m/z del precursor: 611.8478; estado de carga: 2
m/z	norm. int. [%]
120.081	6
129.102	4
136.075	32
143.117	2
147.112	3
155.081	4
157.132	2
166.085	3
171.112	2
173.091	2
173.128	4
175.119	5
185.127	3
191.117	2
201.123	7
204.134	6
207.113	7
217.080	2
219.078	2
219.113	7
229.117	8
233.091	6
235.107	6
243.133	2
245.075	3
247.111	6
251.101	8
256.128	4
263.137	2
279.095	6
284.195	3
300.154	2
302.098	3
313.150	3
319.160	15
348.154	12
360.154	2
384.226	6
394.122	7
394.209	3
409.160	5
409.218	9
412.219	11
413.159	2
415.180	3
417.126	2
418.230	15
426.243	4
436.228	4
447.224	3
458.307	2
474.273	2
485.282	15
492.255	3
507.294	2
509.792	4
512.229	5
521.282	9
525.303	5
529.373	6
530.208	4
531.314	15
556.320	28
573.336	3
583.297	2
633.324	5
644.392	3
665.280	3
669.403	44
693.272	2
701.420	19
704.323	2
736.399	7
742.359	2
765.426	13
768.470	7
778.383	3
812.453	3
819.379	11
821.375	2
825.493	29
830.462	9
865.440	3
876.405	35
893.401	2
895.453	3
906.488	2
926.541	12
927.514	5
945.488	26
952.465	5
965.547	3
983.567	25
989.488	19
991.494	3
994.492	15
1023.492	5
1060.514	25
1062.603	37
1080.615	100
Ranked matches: {"AAPGTGVIAGGPVR": 0.99}
Molecular formula: C53H91N17O16 | Mass error: -1.6 ppm | Bond coverage: 9 of 13 | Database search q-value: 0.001 | From protein: Small ribosomal subunit protein uS5 (rpsE, A0A6N2SAE5) | Precursor neutral mass: 1221.681 Da | Peptide ends: one end was not made by the enzyme
Ion assignments: 175.119 y1, 256.128 int PGT, 284.195 int VIA, 313.150 int PGTG, 412.219 int PGTGV, 485.282 y5, 525.303 int PGTGVI, 556.320 y6, 669.403 y7, 768.470 y8, 825.493 y9, 926.541 y10, 965.547 y11-H2O, 983.567 y11, 1062.603 y12-H2O, 1080.615 y12

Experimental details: The analysed material came from Schaalia odontolytica. The study asks how association with the ultrasmall epibiont Saccharibacteria (TM7) changes its host bacterium Schaalia odontolytica XH001 and its ability to induce periodontal inflammation. Cell wall proteomes of XH001 cultures with and without the TM7 epibiont (5 biological replicates each) were compared by nanoLC-MS/MS. Sample details: material: cell wall; medium: brain heart infusion (BHI) broth; time: 24 h growth; extract: mutanolysin-released cell wall proteins. Digestion enzyme: trypsin. Acquisition was done on Orbitrap Fusion.